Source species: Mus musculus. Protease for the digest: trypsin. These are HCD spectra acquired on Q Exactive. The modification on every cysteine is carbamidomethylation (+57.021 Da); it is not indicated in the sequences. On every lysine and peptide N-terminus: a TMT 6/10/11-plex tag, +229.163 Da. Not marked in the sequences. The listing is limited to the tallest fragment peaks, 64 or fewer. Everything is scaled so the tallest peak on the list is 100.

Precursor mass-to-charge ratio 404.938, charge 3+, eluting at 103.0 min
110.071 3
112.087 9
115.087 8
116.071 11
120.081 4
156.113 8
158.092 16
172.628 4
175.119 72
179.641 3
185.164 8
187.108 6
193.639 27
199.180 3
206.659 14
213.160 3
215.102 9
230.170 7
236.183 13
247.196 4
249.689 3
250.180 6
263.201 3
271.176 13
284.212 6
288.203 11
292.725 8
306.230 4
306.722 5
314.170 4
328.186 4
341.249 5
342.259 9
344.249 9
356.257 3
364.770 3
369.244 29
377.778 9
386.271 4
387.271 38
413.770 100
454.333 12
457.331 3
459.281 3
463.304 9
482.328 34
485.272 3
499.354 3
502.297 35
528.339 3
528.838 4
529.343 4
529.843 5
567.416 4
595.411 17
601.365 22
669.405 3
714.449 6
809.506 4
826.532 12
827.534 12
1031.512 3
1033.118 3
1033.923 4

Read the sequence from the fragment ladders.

Precursor at m/z 404.938 and 3+, hence neutral mass 1211.792 Da.

The y-ion series, read from the C-terminus, with a start of 19.018 (water plus a proton):
y1 175.119: +156.101 = R
y2 288.203: +113.084 = L/I
y3 387.271: +99.068 = V
y4 502.297: +115.026 = D
y5 601.365: +99.068 = V
y6 714.449: +113.084 = L/I
y7 827.534: +113.085 = L/I
Step from the last y ion to MH+: 385.27 = R with the terminal +229.16

b series, read from the N-terminus, beginning at a proton (1.007):
b1 386.271: +385.264 = R with the terminal +229.16
b2 499.354: +113.083 = L/I
b ion 826.532: +327.178 = a gap, left open
End of the b ladder to MH+ - H2O: 368.26 = a gap, left open

The peptide in the match is RLIVDVIR, at 1211.792 Da by calculation. The mass differences alone cannot distinguish L from I.

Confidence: firm
Peaks accounted for:
imm R-NH3: 112.087
y1-NH3: 158.092
y1: 175.119
internal IV-CO: 185.164
internal VD-CO: 187.108
b1++: 193.639
internal IV: 213.160
internal VD: 215.102
intact tag: 230.170
b2++: 250.180
y2-NH3: 271.176
y2: 288.203
b3++: 306.722
internal VDV: 314.170
internal IVD: 328.186
b4++: 356.257
b1: 386.271
y3: 387.271
b5++: 413.770
b6++: 463.304
b2-NH3: 482.328
y4-NH3: 485.272
b2: 499.354
y4: 502.297
b3-NH3: 595.411
y5: 601.365
y6: 714.449
b5-NH3: 809.506
b5: 826.532
y7: 827.534